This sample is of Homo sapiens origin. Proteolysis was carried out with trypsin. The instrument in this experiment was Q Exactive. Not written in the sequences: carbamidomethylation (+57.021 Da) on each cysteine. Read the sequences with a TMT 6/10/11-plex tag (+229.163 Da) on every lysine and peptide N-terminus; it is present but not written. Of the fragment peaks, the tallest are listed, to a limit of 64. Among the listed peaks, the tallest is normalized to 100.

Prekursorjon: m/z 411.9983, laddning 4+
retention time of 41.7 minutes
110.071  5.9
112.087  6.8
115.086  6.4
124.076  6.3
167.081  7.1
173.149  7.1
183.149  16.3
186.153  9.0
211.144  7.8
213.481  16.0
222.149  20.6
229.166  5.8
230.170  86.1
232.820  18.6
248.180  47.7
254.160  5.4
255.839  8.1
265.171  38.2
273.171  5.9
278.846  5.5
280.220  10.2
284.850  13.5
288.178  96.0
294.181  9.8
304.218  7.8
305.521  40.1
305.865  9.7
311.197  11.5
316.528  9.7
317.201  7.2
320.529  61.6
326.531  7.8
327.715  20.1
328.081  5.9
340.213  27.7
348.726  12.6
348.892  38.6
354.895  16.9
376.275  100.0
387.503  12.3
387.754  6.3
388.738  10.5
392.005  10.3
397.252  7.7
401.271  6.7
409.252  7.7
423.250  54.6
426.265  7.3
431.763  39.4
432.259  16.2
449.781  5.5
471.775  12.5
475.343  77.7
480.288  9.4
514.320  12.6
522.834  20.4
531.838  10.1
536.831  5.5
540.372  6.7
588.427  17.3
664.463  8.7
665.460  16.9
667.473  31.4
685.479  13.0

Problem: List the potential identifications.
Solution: GRPRPS[Phospho]PLVK (99%)

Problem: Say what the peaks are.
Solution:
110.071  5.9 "?"
112.087  6.8 "imm R-NH3"
115.086  6.4 "?"
124.076  6.3 "?"
167.081  7.1 "?"
173.149  7.1 "?"
183.149  16.3 "?"
186.153  9.0 "?"
211.144  7.8 "?"
213.481  16.0 "?"
222.149  20.6 "b2(2+)"
229.166  5.8 "?"
230.170  86.1 "whole tag"
232.820  18.6 "b4(3+)"
248.180  47.7 "?"
254.160  5.4 "?"
255.839  8.1 "?"
265.171  38.2 "b5(3+)"
273.171  5.9 "?"
278.846  5.5 "?"
280.220  10.2 "?"
284.850  13.5 "?"
288.178  96.0 "?"
294.181  9.8 "?"
304.218  7.8 "?"
305.521  40.1 "?"
305.865  9.7 "?"
311.197  11.5 "?"
316.528  9.7 "?"
317.201  7.2 "?"
320.529  61.6 "?"
326.531  7.8 "?"
327.715  20.1 "?"
328.081  5.9 "?"
340.213  27.7 "b4-NH3(2+)"
348.726  12.6 "b4(2+)"
348.892  38.6 "?"
354.895  16.9 "?"
376.275  100.0 "y1"
387.503  12.3 "precursor-H3PO4(4+)"
387.754  6.3 "precursor-H3PO4(4+) M+1"
388.738  10.5 "b5-NH3(2+)"
392.005  10.3 "?"
397.252  7.7 "b5(2+)"
401.271  6.7 "?"
409.252  7.7 "?"
423.250  54.6 "?"
426.265  7.3 "b2-NH3"
431.763  39.4 "b6-H3PO4(2+)"
432.259  16.2 "?"
449.781  5.5 "?"
471.775  12.5 "?"
475.343  77.7 "y2"
480.288  9.4 "b7-H3PO4(2+)"
514.320  12.6 "?"
522.834  20.4 "?"
531.838  10.1 "?"
536.831  5.5 "b8-H3PO4(2+)"
540.372  6.7 "?"
588.427  17.3 "y3"
664.463  8.7 "?"
665.460  16.9 "?"
667.473  31.4 "y4-H2O"
685.479  13.0 "y4"